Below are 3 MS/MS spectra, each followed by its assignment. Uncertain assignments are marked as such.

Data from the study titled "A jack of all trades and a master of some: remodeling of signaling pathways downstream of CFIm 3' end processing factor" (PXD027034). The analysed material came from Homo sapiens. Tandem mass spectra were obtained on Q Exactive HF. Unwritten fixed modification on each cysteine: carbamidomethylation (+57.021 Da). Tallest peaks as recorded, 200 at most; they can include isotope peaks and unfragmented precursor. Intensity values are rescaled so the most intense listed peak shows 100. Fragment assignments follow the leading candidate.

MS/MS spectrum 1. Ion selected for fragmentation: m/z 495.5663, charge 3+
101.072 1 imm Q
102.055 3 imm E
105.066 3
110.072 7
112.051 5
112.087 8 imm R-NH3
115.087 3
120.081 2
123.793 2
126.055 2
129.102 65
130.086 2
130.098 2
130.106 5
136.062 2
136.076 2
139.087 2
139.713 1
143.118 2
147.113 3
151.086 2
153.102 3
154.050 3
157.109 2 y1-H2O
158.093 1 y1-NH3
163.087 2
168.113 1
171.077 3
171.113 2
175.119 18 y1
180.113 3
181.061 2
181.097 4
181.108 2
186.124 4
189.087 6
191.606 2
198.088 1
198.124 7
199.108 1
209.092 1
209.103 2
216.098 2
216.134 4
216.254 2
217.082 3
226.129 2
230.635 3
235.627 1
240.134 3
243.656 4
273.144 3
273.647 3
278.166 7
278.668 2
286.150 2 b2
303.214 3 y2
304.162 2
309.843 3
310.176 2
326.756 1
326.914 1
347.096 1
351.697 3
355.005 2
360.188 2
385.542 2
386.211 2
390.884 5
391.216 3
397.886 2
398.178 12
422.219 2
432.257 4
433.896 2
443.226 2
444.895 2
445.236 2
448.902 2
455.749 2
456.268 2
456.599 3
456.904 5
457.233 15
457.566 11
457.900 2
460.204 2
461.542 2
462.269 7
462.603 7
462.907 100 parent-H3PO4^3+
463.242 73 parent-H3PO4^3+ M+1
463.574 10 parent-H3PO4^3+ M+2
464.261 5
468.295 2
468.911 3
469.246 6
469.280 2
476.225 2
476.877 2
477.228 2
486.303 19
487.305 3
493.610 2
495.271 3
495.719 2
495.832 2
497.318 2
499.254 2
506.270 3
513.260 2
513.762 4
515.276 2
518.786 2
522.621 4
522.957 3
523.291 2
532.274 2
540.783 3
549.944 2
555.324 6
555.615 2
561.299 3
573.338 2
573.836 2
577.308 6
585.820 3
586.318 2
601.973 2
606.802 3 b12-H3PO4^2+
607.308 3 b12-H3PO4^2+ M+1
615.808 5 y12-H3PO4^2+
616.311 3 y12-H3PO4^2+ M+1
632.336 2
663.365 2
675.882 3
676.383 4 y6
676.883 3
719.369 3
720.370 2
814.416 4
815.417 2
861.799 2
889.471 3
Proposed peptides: {"REVS[Phospho]GEASTGQKR": "50%", "REVSGEAS[Phospho]TGQKR": "30%", "REVSGEAST[Phospho]GQKR": "15%"}
Positional isomers that this scan does not fully resolve.

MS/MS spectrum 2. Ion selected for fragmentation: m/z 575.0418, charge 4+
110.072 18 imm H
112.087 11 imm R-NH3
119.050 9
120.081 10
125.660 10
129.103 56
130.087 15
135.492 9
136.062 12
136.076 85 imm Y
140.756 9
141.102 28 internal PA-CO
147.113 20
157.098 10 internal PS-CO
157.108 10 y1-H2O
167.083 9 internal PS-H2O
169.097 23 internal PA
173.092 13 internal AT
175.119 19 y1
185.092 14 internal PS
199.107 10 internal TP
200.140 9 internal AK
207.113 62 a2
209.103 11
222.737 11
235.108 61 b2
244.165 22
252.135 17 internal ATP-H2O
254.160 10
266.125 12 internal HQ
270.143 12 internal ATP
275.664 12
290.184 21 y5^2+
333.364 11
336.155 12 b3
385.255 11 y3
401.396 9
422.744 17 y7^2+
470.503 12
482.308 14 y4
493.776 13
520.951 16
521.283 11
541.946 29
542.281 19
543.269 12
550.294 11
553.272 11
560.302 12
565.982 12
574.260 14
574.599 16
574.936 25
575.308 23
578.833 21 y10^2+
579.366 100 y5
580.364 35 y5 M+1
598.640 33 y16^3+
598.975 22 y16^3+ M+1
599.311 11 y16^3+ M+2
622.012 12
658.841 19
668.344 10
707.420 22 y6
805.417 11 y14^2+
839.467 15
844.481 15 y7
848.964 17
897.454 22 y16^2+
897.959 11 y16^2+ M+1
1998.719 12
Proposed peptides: {"YATPAPSAKSS[Phospho]PSKHQPPPIR": "70%", "YATPAPSAKS[Phospho]SPSKHQPPPIR": "20%"}
Positional isomers that this scan does not fully resolve.

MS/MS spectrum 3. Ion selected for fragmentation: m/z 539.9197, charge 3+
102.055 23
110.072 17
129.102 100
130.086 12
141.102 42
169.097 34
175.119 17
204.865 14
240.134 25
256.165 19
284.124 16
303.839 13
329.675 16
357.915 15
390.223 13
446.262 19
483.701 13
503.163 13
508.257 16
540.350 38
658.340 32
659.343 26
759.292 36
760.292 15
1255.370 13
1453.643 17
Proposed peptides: unknown